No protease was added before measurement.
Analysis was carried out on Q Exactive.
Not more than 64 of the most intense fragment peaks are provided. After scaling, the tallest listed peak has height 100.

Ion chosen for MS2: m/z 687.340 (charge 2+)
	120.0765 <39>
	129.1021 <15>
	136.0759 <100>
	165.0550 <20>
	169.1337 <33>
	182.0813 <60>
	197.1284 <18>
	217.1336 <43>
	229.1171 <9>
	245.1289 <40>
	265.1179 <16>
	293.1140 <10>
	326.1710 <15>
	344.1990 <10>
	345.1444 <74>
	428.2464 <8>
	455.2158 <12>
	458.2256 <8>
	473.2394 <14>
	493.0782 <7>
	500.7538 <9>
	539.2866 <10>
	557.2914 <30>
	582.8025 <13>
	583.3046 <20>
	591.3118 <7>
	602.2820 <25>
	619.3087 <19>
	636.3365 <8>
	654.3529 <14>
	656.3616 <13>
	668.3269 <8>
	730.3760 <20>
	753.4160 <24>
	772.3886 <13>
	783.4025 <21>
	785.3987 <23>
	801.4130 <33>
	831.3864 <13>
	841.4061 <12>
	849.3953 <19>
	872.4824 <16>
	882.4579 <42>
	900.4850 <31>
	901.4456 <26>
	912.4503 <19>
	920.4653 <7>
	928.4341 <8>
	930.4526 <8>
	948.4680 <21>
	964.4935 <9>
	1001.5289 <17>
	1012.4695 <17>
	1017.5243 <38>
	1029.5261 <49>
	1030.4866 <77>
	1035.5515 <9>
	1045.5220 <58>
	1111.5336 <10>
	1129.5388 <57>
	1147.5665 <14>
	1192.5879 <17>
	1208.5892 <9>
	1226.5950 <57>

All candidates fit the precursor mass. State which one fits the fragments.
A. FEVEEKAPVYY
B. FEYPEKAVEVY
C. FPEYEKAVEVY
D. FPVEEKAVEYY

FPVEEKAVEYY, labeled D.

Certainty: 99%
Fragment ions:
182.08	y1
345.14	y2
772.39	y6
1129.54	y9
1226.60	y10
245.13	b2
344.20	b3
473.24	b4
602.28	b5
730.38	b6
801.41	b7
900.49	b8
1029.53	b9
1192.59	b10
1012.47	y8-18
1111.53	y9-18
1208.59	y10-18
783.40	b7-18
217.13	a2
872.48	a8
1001.53	a9
169.13	int(PV-28)
197.13	int(PV)
229.12	int(VE)
265.12	int(EY-28)
293.11	int(EY)
326.17	int(PVE)
455.22	int(PVEE)
458.23	int(EEKA)
136.08	immonium Y